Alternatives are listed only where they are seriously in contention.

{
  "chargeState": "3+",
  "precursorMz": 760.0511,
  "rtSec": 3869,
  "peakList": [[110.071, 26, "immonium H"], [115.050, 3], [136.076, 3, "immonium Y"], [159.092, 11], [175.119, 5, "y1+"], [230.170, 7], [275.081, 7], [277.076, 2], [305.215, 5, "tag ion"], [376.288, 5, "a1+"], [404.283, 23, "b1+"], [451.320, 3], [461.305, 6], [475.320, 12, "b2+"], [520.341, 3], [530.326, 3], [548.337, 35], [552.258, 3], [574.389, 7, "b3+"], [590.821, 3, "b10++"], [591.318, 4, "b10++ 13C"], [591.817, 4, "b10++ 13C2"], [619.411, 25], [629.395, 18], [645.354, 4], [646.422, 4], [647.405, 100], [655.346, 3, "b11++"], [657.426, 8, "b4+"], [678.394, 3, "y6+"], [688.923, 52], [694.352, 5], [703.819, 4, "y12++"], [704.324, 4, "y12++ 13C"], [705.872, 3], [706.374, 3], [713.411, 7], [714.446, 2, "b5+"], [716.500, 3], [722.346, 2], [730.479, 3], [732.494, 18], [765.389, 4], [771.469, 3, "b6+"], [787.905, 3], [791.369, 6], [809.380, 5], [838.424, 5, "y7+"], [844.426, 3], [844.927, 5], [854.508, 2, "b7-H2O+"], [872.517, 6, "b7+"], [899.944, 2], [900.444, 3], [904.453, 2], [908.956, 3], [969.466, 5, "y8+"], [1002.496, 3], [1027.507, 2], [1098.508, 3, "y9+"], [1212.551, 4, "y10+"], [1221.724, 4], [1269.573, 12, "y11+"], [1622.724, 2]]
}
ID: (+304.21)-VAVT(-18.01)GGTHGNEMC(+57.02)GVYLAR
Assignment confidence: 0.85
Runners-up: none
Theoretical neutral mass: 2277.1319 Da
Mass error: -0.2 ppm
Explained intensity: 30%
Bonds covered: 14 of 18
Protein: N-acyl-aromatic-L-amino acid amidohydrolase (carboxylate-forming) (Acy3, Q91XE4)
Protein positions: 14-32
Organism: Mus musculus
Neutral mass: 2277.131 Da
Residues whose order the peaks leave open: G14-A18

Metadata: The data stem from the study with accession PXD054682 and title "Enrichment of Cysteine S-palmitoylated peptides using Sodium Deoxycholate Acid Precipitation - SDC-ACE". Organisms in this study: Acyrthosiphon pisum and Mus musculus. The study introduces SDC-ACE, an enrichment method for S-palmitoylated peptides based on their co-precipitation with sodium deoxycholate under acidic conditions. It is applied to mouse brain, to six mouse tissues compared by TMTpro labelling, and to brains of diabetic db/db mice versus wild type. Experimental condition: material: tissue membrane protein fraction (pooled TMT mix of six tissues); tmt channels: kidney, heart, brain, liver, brown adipose tissue, white adipose tissue (2 replicates each), tissue mixture; extract: SDC-ACE enriched de-palmitoylated peptides; method: TMTpro labelling, high pH RP fractionation, Orbitrap Exploris 480, HCD; fraction: high pH fraction 05. Enzyme used for proteolysis: trypsin. The method of fragmentation was HCD.